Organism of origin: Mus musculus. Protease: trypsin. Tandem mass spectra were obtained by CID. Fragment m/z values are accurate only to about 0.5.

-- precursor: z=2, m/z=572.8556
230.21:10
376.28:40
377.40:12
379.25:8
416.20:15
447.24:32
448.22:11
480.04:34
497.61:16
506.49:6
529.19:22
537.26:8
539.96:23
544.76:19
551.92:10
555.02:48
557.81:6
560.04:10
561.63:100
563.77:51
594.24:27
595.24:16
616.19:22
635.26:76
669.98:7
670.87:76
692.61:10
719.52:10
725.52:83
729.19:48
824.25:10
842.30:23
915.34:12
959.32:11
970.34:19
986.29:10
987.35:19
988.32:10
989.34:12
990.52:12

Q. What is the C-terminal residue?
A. R = arginine.

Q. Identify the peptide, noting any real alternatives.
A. [+229.1629]-WLSLLQR, probability 98%

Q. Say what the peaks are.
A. 416.20 y3+ or b1+ | 529.19 b2+ or y4+ | 563.77 precursor-H2O++ | 616.19 b3+ or y5+ | 729.19 y6+ or b4+ | 824.25 b5-H2O+ | 842.30 b5+ | 970.34 b6+

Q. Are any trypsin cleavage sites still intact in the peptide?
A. It has none.

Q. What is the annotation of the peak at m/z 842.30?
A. At m/z 842.30 the ion is b5+, which denotes the first 5 residues (WLSLL), charge 1+.

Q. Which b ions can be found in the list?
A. b5 and b6.